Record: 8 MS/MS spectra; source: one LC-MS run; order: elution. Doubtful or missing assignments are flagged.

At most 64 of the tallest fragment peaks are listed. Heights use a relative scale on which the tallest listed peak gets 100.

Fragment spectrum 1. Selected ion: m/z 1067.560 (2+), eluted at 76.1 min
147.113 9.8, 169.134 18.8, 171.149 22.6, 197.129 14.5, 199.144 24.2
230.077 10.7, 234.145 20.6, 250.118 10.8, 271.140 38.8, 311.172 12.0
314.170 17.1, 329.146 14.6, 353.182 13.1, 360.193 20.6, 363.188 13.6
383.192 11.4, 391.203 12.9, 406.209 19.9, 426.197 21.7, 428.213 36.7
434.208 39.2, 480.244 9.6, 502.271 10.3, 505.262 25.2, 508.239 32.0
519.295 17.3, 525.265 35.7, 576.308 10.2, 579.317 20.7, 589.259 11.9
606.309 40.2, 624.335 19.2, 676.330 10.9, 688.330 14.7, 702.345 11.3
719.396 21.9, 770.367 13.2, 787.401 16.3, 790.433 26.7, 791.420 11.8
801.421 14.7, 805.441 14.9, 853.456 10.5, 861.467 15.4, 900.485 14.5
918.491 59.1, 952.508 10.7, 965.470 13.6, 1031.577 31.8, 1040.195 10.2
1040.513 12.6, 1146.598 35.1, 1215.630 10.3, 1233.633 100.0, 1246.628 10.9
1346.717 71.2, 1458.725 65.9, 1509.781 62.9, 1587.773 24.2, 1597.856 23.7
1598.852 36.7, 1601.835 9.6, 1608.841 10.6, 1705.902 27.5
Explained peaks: y13 1233.633, y14 1346.717, y15 1509.781, y10 918.491, y6 606.309, b4 428.213, b5 525.265, y12 1146.598, b5-NH3 508.239, y11 1031.577, y17 1705.902, y8 790.433, y5 505.262, b2 199.144, a2 171.149, y7 719.396, internal VDNP 426.197, internal PVY 360.193, y2 234.145, b6 624.335, internal PV-CO 169.134, b3 314.170, b7 787.401, y9 861.467, internal VDN 329.146, b8 900.485, internal PV 197.129, y3 363.188, b7-NH3 770.367, internal NPV 311.172, internal DN 230.077, y16 1608.841, y17^2 853.456, b11 1215.630, y1 147.113
Best match: VVDNPVYLSDLGAALTAAESK isolated at M+1
Confidence: high, 99%
Calculated mass: 2132.1001 Da
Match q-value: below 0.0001
Protein: Lon protease homolog (PSYICH_LOCUS650, A0A9P0G7C0)

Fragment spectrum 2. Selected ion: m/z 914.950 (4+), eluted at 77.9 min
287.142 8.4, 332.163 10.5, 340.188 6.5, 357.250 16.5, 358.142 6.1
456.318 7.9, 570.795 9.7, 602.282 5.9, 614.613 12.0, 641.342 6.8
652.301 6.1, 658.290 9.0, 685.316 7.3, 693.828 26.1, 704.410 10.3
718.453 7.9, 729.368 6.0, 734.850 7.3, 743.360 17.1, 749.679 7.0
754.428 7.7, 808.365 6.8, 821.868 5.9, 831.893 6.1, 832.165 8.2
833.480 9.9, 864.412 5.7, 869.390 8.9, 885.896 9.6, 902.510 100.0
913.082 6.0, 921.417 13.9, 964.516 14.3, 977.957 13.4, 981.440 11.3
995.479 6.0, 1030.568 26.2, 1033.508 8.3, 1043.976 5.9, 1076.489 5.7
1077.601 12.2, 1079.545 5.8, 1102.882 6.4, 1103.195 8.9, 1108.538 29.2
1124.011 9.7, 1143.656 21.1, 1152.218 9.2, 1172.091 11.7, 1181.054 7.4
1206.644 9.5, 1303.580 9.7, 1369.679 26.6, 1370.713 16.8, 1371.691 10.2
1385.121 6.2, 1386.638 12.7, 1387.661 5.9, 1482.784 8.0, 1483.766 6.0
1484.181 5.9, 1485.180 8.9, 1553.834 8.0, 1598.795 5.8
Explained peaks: y28^3 1108.538, y3 357.250, y8 964.516, y9 1077.601, y20^2 1172.091, b3 332.163, y7 833.480, y10 1206.644, y29^3 1152.218, y12 1482.784, y13 1553.834, y6 718.453, y4 456.318, internal PEI 340.188, internal MPE 358.142, y25^3 995.479, internal PEIFD 602.282, y29^4 864.412
Best match: TVMPEIFDQNHPSQPDHQAIYELMDYVVLPK isolated at M+2
Confidence: fairly high, 85%
Also possible: another sequence or form - very low, 15%
Calculated mass: 3653.7534 Da
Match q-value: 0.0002
Protein: CRAL-TRIO domain-containing protein (PSYICH_LOCUS8586, A0A9P0D0X1)

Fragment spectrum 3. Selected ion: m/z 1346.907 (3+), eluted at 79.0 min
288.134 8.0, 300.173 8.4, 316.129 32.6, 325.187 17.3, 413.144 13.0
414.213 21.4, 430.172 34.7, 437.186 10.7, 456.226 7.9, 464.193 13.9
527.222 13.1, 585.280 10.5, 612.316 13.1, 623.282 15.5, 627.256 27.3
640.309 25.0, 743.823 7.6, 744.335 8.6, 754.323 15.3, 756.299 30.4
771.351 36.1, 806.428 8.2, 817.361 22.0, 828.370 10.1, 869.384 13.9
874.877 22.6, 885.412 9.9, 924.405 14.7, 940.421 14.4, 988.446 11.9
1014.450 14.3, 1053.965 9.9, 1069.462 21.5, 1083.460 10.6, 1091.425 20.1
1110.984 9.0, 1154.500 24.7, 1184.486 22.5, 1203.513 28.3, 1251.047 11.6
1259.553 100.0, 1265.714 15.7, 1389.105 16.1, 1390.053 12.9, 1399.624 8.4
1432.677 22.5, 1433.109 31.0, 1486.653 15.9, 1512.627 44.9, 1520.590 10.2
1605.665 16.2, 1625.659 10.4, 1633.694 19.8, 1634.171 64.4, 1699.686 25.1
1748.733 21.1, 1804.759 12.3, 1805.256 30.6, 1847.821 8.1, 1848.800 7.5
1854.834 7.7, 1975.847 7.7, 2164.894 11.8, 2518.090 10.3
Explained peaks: y21^2 1259.553, y28^2 1634.171, y26^2 1512.627, b6 771.351, b3 430.172, b2 316.129, y31^2 M+1 1805.256, y5 756.299, y31^3 1203.513, y4 627.256, y29^2 1699.686, b5 640.309, y19^2 1154.500, y14^2 874.877, y9 1184.486, y13^2 817.361, y8 1069.462, y14 1748.733, y13 1633.694, internal NPL 325.187, y27^2 1605.665, y24^2 1389.105, y12 1486.653, b5-NH3 623.282, b6-NH3 754.323, y15^2 924.405, y7 940.421, b8 1014.450, y6 869.384, y3 464.193, a5 612.316, b4 527.222, b3-NH3 413.144, y31^2 1804.759, y16^2 988.446, y21-NH3^2 1251.047, y28-NH3^2 1625.659, y21 2518.090, b13 1520.590, b7 828.370, y17^2 1053.965, y18^2 1110.984, y11 1399.624, y15 1847.821, a2 288.134, internal NPLM 456.226, y16 1975.847, y12^2 743.823
Best match: WENPLMGWC(+57.02)SSGDPLSNMQVDFSSKDEAIEYC(+57.02)ER isolated at M+1
Confidence: high, 99%
Calculated mass: 4036.7012 Da
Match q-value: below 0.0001
Protein: NADH dehydrogenase [ubiquinone] iron-sulfur protein 4, mitochondrial (PSYICH_LOCUS11124, A0A9P0D3W8)

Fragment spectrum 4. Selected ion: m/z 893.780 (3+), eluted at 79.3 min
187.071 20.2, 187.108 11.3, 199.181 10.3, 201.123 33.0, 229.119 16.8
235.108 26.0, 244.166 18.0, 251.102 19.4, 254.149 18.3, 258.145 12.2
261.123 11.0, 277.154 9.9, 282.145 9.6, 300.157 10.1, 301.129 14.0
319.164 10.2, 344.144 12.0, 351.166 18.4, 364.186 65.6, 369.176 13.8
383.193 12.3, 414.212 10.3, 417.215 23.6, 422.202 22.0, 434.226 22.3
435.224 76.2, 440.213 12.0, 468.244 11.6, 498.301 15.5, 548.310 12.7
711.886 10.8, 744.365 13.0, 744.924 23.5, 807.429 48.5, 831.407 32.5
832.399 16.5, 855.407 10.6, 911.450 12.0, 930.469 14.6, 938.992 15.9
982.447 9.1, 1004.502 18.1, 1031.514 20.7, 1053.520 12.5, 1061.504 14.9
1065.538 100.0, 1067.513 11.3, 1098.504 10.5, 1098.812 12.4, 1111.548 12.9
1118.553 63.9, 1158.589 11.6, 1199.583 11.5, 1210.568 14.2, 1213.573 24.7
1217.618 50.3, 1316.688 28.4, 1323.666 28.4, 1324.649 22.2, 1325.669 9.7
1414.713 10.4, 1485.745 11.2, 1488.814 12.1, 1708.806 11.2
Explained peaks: y10 1118.553, y11 1217.618, y7 831.407, y12 1316.688, y9 1031.514, b2 187.071, y17^2 1004.502, y4 498.301, y18^2 1061.504, y8 930.469, b4-H2O 369.176, y6 744.365, internal GIS 258.145, b5-H2O 440.213, y16^2 911.450, b11 1199.583, b10-H2O 1067.513, y15 1708.806, internal NWI 414.212, b3 300.157, b3-H2O 282.145
Best match: EGISAVNWIDNYVVSTVSMDHTIK isolated at M+1
Confidence: high, 98%
Calculated mass: 2677.3058 Da
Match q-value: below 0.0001
Protein: Ribosome biogenesis protein WDR12 homolog (PSYICH_LOCUS13946, A0A9P0GFA0)

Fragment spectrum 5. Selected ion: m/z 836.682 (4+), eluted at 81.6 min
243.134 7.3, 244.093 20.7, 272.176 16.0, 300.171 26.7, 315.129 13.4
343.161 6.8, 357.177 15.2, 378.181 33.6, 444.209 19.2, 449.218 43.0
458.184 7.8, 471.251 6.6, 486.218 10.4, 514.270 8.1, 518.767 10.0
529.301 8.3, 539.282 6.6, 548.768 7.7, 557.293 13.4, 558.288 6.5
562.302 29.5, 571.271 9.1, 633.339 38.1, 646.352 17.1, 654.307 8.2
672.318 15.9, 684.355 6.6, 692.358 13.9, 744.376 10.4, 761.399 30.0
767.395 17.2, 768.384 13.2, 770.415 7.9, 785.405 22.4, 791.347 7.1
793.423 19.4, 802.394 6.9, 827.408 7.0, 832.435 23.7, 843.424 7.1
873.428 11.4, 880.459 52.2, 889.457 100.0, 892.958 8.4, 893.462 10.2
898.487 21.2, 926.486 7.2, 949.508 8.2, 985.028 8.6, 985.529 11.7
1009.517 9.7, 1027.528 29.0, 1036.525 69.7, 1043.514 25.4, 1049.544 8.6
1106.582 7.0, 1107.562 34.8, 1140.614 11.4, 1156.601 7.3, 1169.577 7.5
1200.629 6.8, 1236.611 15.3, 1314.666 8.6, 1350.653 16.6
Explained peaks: y8 880.459, y17^3 633.339, b2 300.171, y9 1043.514, y7 793.423, y6 646.352, a2 272.176, y18^2 M+1 985.529, b9 873.428, y21-H2O^2 1140.614, y16^2 M+1 893.462, y19^2 1049.544, y18^2 985.028, y12 1314.666, y16^2 892.958, y17^2 949.508, y10 1156.601, y15^2 843.424, b8 802.394
Best match: IWAGTMAAAATSLEALVDKQGTLYSFTNNAVK isolated at M+1
Confidence: fairly high, 90%
Calculated mass: 3341.6966 Da
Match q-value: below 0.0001
Protein: Regucalcin (PSYICH_LOCUS8466, A0A9P0CXQ7)

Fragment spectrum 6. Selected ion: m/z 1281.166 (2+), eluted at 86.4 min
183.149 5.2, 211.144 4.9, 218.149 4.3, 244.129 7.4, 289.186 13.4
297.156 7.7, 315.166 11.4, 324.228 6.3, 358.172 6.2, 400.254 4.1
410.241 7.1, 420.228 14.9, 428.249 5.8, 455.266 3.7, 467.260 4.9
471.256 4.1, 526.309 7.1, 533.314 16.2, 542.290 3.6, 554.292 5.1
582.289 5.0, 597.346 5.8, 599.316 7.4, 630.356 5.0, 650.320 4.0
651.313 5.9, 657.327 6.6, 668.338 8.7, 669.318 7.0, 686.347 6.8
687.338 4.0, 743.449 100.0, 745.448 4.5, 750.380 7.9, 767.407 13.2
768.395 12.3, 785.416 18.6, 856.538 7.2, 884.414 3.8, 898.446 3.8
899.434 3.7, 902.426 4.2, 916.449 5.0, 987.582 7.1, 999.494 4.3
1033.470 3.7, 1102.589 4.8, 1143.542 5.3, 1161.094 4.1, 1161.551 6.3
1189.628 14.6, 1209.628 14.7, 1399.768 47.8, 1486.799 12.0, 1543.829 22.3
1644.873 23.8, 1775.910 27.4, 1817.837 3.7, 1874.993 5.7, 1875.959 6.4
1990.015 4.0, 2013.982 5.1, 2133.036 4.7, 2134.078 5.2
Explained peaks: y7 743.449, y13 1399.768, y17 1775.910, y16 1644.873, y15 1543.829, b9 785.416, y5 533.314, y4 420.228, y11 1189.628, y3 289.186, b9-H2O 767.407, b9-NH3 768.395, y14 1486.799, b4 315.166, b8-H2O 668.338, b4-H2O 297.156, b3 244.129, y8 856.538, internal PILMA 526.309, b5-H2O 410.241, y9 987.582, b8-NH3 669.318, b8 686.347, internal PISDMI 657.327, b13 1161.551, internal IPI 324.228, internal GSNV 358.172, internal PILMAA 597.346, b5 428.249, y18 1874.993, b13-H2O 1143.542, internal PI-CO 183.149, b7-H2O 554.292, b10 916.449, internal PI 211.144, b6-H2O 467.260, y10 1102.589, b11-H2O 999.494, y2 218.149, a5 400.254, b10-H2O 898.446, b10-NH3 899.434, internal MIPI 455.266
Best match: SVGALGSNVMTGSPISDMIPILMAAK isolated at M+1
Confidence: high, 99%
Calculated mass: 2559.3111 Da
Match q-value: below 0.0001

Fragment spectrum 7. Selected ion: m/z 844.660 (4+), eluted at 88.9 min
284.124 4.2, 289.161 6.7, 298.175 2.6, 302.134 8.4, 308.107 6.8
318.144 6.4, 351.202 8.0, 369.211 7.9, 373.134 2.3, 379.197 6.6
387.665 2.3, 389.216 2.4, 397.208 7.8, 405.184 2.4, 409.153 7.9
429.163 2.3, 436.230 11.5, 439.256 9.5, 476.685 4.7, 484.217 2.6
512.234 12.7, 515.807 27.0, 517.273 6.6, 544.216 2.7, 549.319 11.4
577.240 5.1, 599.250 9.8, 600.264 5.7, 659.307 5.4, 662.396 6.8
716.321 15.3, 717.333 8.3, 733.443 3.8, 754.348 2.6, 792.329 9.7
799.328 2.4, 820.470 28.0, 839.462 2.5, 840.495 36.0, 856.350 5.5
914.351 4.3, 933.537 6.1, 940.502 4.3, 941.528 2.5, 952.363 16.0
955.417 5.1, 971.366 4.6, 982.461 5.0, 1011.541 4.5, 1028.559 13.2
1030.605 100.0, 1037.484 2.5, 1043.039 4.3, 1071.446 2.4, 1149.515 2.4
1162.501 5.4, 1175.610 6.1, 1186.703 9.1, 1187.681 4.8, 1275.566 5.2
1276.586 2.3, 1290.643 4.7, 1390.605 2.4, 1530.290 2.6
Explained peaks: y10 1030.605, y8 820.470, y10^2 515.807, b8 952.363, y4 436.230, y5 549.319, b7 792.329, internal PIID 439.256, y12 1186.703, internal PISA 369.211, b3 409.153, internal IDPA 397.208, b2 308.107, y6 662.396, y3 289.161, y9 933.537, b10 1162.501, b11 1275.566, b5 577.240, internal DPA 284.124, y7 733.443, internal PASQC(+57.02) 544.216, internal PAWE 484.217, internal PIS 298.175, b12 1390.605, internal DAEG 373.134
Best match: FC(+57.02)TPASQC(+57.02)PIIDPAWEDAEGVPISAILFGGR isolated at M+1
Confidence: high, 99%
Calculated mass: 3373.6111 Da
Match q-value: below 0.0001
Protein: Phosphoenolpyruvate carboxykinase [GTP] (PSYICH_LOCUS2945, A0A9P0G9B7)

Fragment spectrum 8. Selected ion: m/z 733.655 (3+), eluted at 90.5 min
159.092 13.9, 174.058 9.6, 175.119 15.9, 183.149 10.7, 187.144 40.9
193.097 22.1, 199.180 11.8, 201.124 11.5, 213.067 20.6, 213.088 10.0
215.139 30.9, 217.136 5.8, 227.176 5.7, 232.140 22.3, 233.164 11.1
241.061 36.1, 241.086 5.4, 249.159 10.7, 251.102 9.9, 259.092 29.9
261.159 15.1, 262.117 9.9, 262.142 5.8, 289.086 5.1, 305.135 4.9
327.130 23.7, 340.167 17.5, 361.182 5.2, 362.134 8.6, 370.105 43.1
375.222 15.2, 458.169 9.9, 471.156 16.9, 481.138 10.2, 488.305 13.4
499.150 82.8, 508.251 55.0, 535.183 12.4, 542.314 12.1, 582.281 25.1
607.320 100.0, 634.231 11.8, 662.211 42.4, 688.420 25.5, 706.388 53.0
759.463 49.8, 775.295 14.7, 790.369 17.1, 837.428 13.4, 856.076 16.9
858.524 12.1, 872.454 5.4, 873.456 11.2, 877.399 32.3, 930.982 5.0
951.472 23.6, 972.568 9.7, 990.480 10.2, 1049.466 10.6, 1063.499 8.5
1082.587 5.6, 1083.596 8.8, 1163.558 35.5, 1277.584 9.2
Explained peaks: y5 607.320, b4 499.150, y4 508.251, y6 706.388, b3 370.105, b5 662.211, b2 241.061, y10 1163.558, internal EE 259.092, y10^2 582.281, internal NPD 327.130, y8 951.472, y2 232.140, a2 213.067, a4 471.156, y1 175.119, internal IF 261.159, b6 775.295, y7 837.428, internal IF-CO 233.164, y9-NH3 1049.466, b4-H2O 481.138, internal PD 213.088, internal FN 262.117, internal PDNM 458.169, y11 1277.584, y3 361.182
Best match: C(+39.99)PEEYIFNPDNMVVFEGR
Confidence: medium, 75%
Also possible: another sequence or form - very low, 25%

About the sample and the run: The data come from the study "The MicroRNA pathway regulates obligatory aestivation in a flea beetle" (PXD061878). The sample under study is from Psylliodes chrysocephalus. Whole bodies of four females pooled, urea/thiourea extraction, chloroform/methanol precipitation, trypsin digestion in RapiGest, C18 StageTip cleanup; nano-LC reversed phase on Q Exactive HF, data-dependent top-10 HCD, label-free quantification in MaxQuant. Conditions of this sample: material: whole body, adult females (pool of 4). Protein digestion was performed with trypsin. Fragmentation | HCD.